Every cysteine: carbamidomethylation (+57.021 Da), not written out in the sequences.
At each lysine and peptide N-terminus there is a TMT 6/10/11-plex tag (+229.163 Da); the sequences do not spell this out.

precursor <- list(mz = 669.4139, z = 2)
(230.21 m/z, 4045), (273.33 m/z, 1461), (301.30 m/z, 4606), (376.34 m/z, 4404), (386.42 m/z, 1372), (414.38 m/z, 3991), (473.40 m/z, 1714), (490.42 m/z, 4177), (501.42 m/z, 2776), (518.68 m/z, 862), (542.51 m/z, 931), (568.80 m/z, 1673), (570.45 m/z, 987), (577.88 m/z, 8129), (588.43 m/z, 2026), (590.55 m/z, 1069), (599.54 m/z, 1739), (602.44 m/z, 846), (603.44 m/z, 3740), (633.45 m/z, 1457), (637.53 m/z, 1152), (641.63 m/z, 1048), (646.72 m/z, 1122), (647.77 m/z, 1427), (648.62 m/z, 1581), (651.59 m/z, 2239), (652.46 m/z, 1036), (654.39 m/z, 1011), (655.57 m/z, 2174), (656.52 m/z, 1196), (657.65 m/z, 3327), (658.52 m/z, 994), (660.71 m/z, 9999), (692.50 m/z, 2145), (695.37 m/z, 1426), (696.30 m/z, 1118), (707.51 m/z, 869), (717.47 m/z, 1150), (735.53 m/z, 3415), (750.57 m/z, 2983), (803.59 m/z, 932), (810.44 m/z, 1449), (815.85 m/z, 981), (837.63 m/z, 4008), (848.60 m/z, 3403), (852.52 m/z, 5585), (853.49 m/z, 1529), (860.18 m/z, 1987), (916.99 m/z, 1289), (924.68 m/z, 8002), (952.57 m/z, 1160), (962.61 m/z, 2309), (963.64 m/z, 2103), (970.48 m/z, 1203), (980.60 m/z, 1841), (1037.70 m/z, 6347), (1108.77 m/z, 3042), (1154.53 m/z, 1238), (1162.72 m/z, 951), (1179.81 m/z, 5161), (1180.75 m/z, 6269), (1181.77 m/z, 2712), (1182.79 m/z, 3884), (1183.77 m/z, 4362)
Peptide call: ALSSFLNK, 0.99
Mods: only the fixed ones
Formula: C56[13C]8H106N12[15N]2O16
Matched intensity: 45%
Bond coverage: 7 of 7
Protein match: Lysophospholipase-like protein 1 (LYPLAL1, Q5VWZ2)
Residues: 146-153
Protein's organism: Homo sapiens
Observed mass: 1336.813 Da
Stretches of unproven order: none
Assignments: y1 = 376.34; y2 = 490.42; y3 = 603.44; y4 = 750.57; y5 = 837.63; y6 = 924.68; y7 = 1037.70; b1 = 301.30; b2 = 414.38; b3 = 501.42; b4 = 588.43; b5 = 735.53; b6 = 848.60; b7 = 962.61; b4-H2O = 570.45; b5-H2O = 717.47; a1 = 273.33; a2 = 386.42; a5 = 707.51; a3 or y2-NH3 = 473.40; precursor-H2O^2+ = 660.71

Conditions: Sample source (organism): Homo sapiens. The sample: run type: fraction series; strain: Jurkat; material: cells; health: T-cell acute lymphoblastic leukemia cell line; time: 4 hours; tmt channels: vehicle (DMSO) x3, ALV1 1 µM, ALV2 1 µM; fraction: 16. Enzyme used for proteolysis: trypsin. The peptide ions were fragmented by CID; the mass spectrometer was Orbitrap Fusion Lumos. Fragment tolerance: 0.5 m/z.